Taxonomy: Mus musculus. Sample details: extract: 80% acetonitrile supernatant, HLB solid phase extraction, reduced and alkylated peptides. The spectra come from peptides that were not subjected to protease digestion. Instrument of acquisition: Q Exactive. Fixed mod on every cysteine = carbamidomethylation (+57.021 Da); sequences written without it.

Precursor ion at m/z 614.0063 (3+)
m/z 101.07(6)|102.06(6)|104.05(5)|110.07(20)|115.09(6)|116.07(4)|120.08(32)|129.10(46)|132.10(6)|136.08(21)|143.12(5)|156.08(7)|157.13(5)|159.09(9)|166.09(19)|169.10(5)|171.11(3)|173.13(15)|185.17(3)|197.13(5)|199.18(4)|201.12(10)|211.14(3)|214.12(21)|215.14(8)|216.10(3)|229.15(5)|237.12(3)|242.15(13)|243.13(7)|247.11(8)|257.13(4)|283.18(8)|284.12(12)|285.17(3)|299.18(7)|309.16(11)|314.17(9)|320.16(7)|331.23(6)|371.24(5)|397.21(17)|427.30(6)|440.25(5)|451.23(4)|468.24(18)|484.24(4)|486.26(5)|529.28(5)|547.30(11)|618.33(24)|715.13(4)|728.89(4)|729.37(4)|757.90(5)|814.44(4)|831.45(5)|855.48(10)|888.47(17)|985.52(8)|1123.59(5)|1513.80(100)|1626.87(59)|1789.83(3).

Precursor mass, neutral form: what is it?
Neutral mass: 1838.997 Da; formula: (m/z − 1.00728) × 3.

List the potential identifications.
GGVLGARPFPGGGVAARPGF
How sure: 99%

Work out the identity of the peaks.
y1 = 166.09; y3 = 320.16; y5 = 547.30; y6 = 618.33; y9 = 831.45; y10 = 888.47; y11 = 985.52; y15^2 = 728.89; y16 = 1513.80; y17 = 1626.87; b3 = 214.12; b9 = 855.48; b13 = 1123.59; LG-CO internal = 143.12; LG internal = 171.11; LGA internal = 242.15; GAR internal = 285.17; immonium F = 120.08

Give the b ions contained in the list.
b3, b9 and b13.